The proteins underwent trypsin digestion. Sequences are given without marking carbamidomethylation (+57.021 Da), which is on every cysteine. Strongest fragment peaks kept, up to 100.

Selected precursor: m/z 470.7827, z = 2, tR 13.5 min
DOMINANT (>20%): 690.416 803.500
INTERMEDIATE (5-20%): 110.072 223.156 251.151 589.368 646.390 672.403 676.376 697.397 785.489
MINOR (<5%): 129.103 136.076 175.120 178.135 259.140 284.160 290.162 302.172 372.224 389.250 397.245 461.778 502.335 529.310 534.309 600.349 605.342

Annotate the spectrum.
- 175.12: y1
- 389.25: y3
- 502.34: y4
- 589.37: y5
- 690.42: y6
- 803.50: y7
- 251.15: b2
- 259.14: y2-17
- 372.22: y3-17
- 672.40: y6-18
- 785.49: y7-18
- 534.31: b5-18
- 223.16: a2
- 461.78: precursor-18^2
- 284.16: internal LTS-18
- 302.17: internal LTS
- 110.07: immonium H

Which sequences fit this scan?
HLTSILTR
Conf.: very strong, 99%
Alternatives: none

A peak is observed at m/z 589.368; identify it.
m/z 589.368 represents y5, namely the last 5 residues (SILTR), charge 1+.

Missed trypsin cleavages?
No missed cleavages.

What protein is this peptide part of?
Transmembrane protein (BN1205_083240, B9QE07, Toxoplasma gondii), residues 183 to 190.

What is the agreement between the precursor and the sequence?
The mass error is +0.7 ppm, as the calculated m/z is 470.7824.